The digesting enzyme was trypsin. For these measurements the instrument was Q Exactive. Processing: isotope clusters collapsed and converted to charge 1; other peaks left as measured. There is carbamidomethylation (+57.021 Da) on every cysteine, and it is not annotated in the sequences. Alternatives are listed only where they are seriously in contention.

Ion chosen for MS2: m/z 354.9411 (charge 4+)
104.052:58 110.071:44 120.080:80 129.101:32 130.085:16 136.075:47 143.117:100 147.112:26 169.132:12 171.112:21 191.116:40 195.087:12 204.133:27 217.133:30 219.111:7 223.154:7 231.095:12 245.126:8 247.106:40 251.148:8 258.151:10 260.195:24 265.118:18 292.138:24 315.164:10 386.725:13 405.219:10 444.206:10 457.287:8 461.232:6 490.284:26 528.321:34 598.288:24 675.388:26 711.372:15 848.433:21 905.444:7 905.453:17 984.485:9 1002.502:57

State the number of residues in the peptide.
A total of 13 residues.

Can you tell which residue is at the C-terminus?
Lysine, written K.

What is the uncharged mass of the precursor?
1415.735 Da, which is the difference m/z − 1.00728 multiplied by 4.

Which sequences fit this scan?
IGIMPGHIHQEGK
ID confidence: very high, 99%
Alternative assignments: none

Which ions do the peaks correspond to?
147.112 = y(1), 204.133 = y(2), 461.232 = y(4), 598.288 = y(5), 711.372 = y(6), 848.433 = y(7), 905.453 = y(8), 1002.502 = y(9), 171.112 = b(2), 129.101 = y(1)-H2O, 130.085 = y(1)-NH3, 315.164 = y(3)-H2O, 444.206 = y(4)-NH3, 984.485 = y(9)-H2O, 143.117 = a(2), 195.087 = internal GH, 223.154 = internal HI-CO, 251.148 = internal HI, 292.138 = internal PGH, 405.219 = internal PGHI, 104.052 = Imm-M, 110.071 = Imm-H

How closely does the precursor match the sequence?
m/z (calc) = 354.9409; error = +0.7 ppm.

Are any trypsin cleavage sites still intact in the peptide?
No site was missed.

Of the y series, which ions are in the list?
y1, y2, y4, y5, y6, y7, y8 and y9.

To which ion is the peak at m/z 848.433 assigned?
That's y(7) at m/z 848.433, in other words the last 7 residues (HIHQEGK), charge 1+.